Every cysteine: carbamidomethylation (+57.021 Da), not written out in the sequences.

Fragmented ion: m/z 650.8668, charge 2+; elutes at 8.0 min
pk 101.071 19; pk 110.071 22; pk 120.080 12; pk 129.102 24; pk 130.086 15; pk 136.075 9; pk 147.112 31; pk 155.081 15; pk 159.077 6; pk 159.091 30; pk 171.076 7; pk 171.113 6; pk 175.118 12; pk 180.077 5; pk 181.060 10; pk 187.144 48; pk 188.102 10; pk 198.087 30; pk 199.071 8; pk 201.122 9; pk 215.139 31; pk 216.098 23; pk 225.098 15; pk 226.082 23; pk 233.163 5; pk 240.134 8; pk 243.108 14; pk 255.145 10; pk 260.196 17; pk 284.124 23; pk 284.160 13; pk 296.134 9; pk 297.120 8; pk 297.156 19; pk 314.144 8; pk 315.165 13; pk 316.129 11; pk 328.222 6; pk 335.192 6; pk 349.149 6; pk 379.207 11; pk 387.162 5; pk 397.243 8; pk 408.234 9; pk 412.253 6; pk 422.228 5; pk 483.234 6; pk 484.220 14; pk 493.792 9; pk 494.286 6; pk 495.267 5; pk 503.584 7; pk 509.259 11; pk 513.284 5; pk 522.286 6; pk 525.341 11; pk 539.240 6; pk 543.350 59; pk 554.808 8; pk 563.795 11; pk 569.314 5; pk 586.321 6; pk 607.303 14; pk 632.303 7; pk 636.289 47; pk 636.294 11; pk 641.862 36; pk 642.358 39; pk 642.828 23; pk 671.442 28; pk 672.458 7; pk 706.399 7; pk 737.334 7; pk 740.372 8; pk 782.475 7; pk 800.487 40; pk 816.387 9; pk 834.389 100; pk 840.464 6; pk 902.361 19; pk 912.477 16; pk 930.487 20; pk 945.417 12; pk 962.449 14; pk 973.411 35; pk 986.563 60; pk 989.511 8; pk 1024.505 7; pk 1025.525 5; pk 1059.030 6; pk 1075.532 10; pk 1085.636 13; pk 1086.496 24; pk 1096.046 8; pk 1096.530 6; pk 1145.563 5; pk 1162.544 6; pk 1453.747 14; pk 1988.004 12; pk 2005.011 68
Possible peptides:
1. QSVWEKPSVLK, 0.99
Elemental formula: C60H97N15O17
Precursor mass error: +0.3 ppm
Share of listed intensity explained: 38%
Bond coverage: 7 of 10
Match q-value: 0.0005
Identified fragments: a1 at 101.07, y1-H2O at 129.10, y1-NH3 at 130.09, y1 at 147.11, imm(W) at 159.09, a2 at 188.10, b2-H2O at 198.09, b2-NH3 at 199.07, b2 at 216.10, y2 at 260.20, int PSV at 284.16, b3-H2O at 297.16, b3 at 315.17, int PSVL at 397.24, int KPSV at 412.25, b4-H2O at 483.23, b4-NH3 at 484.22, y8^2 at 493.79, y5-H2O at 525.34, y5 at 543.35, parent-H2O^2 at 641.86, parent-NH3^2 at 642.36, y6 at 671.44, b6-H2O at 740.37, y7-H2O at 782.48, y7 at 800.49, y8 at 986.56, b9-NH3 at 1024.51, y9 at 1085.64

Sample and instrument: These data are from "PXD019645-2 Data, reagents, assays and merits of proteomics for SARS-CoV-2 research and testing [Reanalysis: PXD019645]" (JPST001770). Digestion enzyme: trypsin. The peptides were measured on Orbitrap Fusion Lumos.